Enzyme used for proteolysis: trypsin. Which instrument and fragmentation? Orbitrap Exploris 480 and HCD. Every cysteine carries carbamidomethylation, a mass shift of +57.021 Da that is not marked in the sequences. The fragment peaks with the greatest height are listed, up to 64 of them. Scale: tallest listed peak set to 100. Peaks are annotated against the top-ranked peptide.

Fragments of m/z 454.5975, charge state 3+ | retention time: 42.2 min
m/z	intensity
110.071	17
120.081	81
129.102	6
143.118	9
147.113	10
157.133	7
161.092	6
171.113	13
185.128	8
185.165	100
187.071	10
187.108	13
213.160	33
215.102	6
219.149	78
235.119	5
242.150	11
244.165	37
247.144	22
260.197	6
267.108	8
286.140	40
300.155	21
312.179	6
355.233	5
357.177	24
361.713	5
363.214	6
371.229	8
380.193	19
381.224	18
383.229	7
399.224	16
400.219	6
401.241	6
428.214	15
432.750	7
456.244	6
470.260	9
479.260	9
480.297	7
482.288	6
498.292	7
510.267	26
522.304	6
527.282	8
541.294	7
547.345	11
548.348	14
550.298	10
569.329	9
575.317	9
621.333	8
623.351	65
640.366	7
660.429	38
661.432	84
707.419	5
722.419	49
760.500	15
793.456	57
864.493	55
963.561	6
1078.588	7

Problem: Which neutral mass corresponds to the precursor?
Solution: A neutral mass of 1360.771 Da follows from (m/z − 1.00728) × 3.

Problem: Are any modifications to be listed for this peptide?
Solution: No reportable modification.

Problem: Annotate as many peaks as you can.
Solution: 110.071 -> H immonium | 129.102 -> y1-H2O | 143.118 -> internal VA-CO | 147.113 -> y1 | 157.133 -> internal LA-CO | 171.113 -> internal VA | 185.128 -> internal LA | 185.165 -> a2 | 187.071 -> internal AD | 187.108 -> internal DV-CO | 213.160 -> b2 | 215.102 -> internal DV | 235.119 -> internal HP | 242.150 -> internal VAA | 244.165 -> y2 | 267.108 -> internal EH | 286.140 -> internal ADV | 300.155 -> internal LAD | 312.179 -> y5++ | 355.233 -> internal AAVL | 357.177 -> internal ADVA | 361.713 -> y6++ | 363.214 -> y3-H2O | 371.229 -> a4 | 380.193 -> internal LEH | 381.224 -> y3 | 399.224 -> b4 | 432.750 -> y8++ | 479.260 -> internal VLEH | 482.288 -> y9++ | 498.292 -> b5 | 510.267 -> y4 | 569.329 -> b6 | 575.317 -> y11++ | 623.351 -> y5 | 640.366 -> b7 | 722.419 -> y6 | 793.456 -> y7 | 864.493 -> y8 | 963.561 -> y9 | 1078.588 -> y10

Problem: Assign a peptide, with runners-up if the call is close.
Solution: VLADVAAVLEHPK (firm)

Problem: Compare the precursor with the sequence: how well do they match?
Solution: The calculated m/z comes out at 454.5978, for an error of -0.6 ppm.